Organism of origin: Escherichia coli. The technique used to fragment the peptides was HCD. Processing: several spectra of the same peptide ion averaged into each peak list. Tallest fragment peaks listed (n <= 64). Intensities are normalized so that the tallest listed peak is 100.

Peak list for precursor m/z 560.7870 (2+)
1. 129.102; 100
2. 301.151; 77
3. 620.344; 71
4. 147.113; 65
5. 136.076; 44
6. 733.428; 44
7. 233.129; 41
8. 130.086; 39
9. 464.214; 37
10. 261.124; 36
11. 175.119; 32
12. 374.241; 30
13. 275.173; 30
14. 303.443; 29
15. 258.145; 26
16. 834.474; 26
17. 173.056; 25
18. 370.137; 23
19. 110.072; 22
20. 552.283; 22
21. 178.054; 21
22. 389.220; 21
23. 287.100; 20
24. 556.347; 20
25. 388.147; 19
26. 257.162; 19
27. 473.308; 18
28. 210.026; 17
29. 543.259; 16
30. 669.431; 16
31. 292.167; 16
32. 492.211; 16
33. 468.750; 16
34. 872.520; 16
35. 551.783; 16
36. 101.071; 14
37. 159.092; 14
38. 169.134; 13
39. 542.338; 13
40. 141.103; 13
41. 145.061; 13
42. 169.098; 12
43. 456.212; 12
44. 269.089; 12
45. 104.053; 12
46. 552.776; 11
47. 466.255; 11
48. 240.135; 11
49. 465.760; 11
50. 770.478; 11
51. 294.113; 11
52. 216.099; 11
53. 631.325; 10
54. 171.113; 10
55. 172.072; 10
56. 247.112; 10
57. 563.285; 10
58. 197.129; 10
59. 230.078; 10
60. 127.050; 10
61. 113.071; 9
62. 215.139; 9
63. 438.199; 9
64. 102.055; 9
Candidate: DGNTIM[Oxidation]VVQK
Confidence: near certain
Other possibilities: -
Calculated mass: 1119.5594 Da
Source protein: Outer membrane lipoprotein SlyB (slyB, P0A905)
Position in protein: 120-129
Species: Escherichia coli
Interpreted peaks:
* 147.113 = y1 +K
* 275.173 = y2 +Q
* 374.241 = y3 +V
* 473.308 = y4 +V
* 620.344 = y5 +M[Oxidation]
* 733.428 = y6 +I
* 834.474 = y7 +T
* 173.056 = b2 +DG
* 287.100 = b3 +N
* 388.147 = b4 +T
* 129.102 = y1-H2O
* 130.086 = y1-NH3
* 257.162 = y2-H2O
* 258.145 = y2-NH3
* 556.347 = y5-CH4SO
* 669.431 = y6-CH4SO
* 770.478 = y7-CH4SO
* 465.760 = y8-H2O++
* 466.255 = y8-NH3++
* 269.089 = b3-H2O
* 370.137 = b4-H2O
* 145.061 = a2
* 551.783 = prec-H2O++
* 101.071 = immonium Q
* 104.053 = immonium M